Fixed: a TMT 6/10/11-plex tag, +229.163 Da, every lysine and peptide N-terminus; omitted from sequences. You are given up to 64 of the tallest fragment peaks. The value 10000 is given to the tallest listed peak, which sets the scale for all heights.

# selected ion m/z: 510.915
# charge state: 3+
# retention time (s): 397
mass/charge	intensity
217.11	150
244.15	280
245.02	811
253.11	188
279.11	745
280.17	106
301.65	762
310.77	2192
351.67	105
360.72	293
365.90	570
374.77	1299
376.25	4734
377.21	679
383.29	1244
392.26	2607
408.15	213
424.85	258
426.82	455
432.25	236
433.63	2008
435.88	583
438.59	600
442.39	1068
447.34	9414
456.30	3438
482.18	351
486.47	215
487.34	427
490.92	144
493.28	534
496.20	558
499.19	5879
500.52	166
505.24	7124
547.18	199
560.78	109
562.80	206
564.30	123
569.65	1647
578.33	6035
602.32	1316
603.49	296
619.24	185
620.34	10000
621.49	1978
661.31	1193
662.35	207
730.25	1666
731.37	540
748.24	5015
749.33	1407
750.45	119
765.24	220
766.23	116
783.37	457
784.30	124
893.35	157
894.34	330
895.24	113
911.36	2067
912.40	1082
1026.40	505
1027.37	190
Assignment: SDDNSYDEK
How sure: 99%
Modifications: only the fixed ones; Theoretical neutral mass: 1529.7251 Da; Share of listed intensity explained: 72%; Backbone bonds with an ion: 7 of 8; Source protein: Serine--tRNA ligase, cytoplasmic (SARS1, P49591); Residues: 258-266; Taxon: Homo sapiens; Measured neutral mass: 1529.723 Da; Stretches of unproven order: S1-D2
Peak annotations:
  376.25 y1 +K
  620.34 y3 +DE
  310.77 y3++
  783.37 y4 +Y
  392.26 y4++
  435.88 y5++ +S
  432.25 b2 +SD
  547.18 b3 +D
  661.31 b4 +N
  748.24 b5 +S
  374.77 b5++
  911.36 b6 +Y
  456.30 b6++
  1026.40 b7 +D
  578.33 b8++ +E
  487.34 y2-H2O
  602.32 y3-H2O
  383.29 y4-H2O++
  426.82 y5-H2O++
  730.25 b5-H2O
  894.34 b6-NH3
  447.34 b6-H2O++
  569.65 b8-H2O++ or b8-NH3++
  377.21 y1 isotope
  603.49 y3-H2O isotope
  621.49 y3 isotope
  662.35 b4 isotope
  731.37 b5-H2O isotope
  749.33 b5 isotope
  784.30 y4 isotope
  895.24 b6-NH3 isotope
  912.40 b6 isotope
  1027.37 b7 isotope

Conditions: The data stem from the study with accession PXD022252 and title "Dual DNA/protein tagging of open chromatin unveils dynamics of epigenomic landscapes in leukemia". This one is from Homo sapiens. Sample details: material: nuclear lysate; extract: streptavidin enrichment of biotin-tagged chromatin proteins. Proteolytic enzyme: trypsin. Note that the data were acquired on LTQ Orbitrap with CID fragmentation. The fragment scans are low resolution (about ±0.5 m/z).